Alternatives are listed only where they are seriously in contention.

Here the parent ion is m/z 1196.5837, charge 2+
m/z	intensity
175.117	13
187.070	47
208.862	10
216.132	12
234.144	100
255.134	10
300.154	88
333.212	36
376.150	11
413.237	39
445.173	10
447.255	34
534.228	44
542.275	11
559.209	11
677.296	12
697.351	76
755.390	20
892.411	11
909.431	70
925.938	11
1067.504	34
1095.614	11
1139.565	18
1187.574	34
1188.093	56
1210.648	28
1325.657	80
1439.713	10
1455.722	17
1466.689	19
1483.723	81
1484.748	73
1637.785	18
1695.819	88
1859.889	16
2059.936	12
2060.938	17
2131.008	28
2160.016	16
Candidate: DALLENVAIRDDGTPDYSNVSK
Confidence: 99%
Chemical formula: C101H162N28O39; Theoretical neutral mass: 2391.1554 Da; Source protein: phosphoenolpyruvate carboxykinase (ATP) (ptpepck, F1SXA3); Protein positions: 377-398; Precursor neutral mass: 2391.153 Da; Residues whose order the peaks leave open: D1-A2, N6-V7, A8-R10, G13-T14, P15-D16, Y17-S18, S21-K22
Fragment ions:
175.117	13	n/a
187.070	47	b2
208.862	10	n/a
216.132	12	y2-H2O
234.144	100	y2
255.134	10	n/a
300.154	88	b3
333.212	36	y3
376.150	11	internal PDY
413.237	39	b4
445.173	10	n/a
447.255	34	y4
534.228	44	n/a
542.275	11	b5
559.209	11	n/a
677.296	12	n/a
697.351	76	y6
755.390	20	b7
892.411	11	y8-NH3
909.431	70	y8
925.938	11	y17++
1067.504	34	y10
1095.614	11	b10
1139.565	18	n/a
1187.574	34	parent-H2O++
1188.093	56	parent-NH3++
1210.648	28	b11
1325.657	80	b12
1439.713	10	n/a
1455.722	17	n/a
1466.689	19	b14-NH3
1483.723	81	b14
1484.748	73	n/a
1637.785	18	y15
1695.819	88	b16
1859.889	16	n/a
2059.936	12	b19
2060.938	17	b19 13C
2131.008	28	n/a
2160.016	16	n/a

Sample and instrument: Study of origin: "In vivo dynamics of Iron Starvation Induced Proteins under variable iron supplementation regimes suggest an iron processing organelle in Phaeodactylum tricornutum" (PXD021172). The sample was sourced from Phaeodactylum tricornutum. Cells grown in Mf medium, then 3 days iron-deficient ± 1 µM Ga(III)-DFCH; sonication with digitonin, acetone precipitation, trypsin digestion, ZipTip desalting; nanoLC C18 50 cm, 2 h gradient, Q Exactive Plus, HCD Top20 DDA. The sample: material: cells. Protease for the digest: trypsin. Data acquired on Q Exactive Plus.